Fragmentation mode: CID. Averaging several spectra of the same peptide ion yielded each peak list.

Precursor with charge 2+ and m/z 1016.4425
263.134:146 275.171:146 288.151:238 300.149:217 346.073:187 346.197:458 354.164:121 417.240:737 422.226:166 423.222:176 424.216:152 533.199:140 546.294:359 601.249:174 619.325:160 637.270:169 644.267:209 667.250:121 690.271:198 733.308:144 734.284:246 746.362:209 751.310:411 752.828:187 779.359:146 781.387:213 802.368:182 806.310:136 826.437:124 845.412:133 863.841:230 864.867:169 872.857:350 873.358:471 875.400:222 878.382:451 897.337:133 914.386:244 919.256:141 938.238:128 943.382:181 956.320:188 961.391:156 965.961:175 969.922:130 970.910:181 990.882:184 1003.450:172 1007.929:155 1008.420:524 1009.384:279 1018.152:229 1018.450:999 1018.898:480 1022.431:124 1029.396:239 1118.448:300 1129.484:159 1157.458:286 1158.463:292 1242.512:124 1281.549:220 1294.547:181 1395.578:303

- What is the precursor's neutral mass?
  By the relation M = (m/z − 1.00728) × 2, M is 2030.870 Da.

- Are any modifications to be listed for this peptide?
  None.

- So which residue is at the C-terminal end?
  Residue: lysine (K).

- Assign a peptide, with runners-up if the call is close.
  TSVYGENYDQEEAEAAAGK
P(correct): 0.99

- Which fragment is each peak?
  275.171: y3 | 346.197: y4 | 417.240: y5 | 546.294: y6 | 746.362: y8 | 875.400: y9 | 1003.450: y10 | 1118.448: y11 | 1281.549: y12 | 1395.578: y13 | 872.857: y16^2+ | 288.151: b3 | 637.270: b6 | 751.310: b7 | 914.386: b8 | 1029.396: b9 | 1157.458: b10 | 863.841: y16-H2O^2+ | 733.308: b7-H2O | 734.284: b7-NH3 | 897.337: b8-NH3 | 1007.929: precursor-NH3^2+ | 873.358: y16^2+ iso1 | 1158.463: b10 iso1

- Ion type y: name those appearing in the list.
  y3, y4, y5, y6, y8, y9, y10, y11, y12, y13 and y16.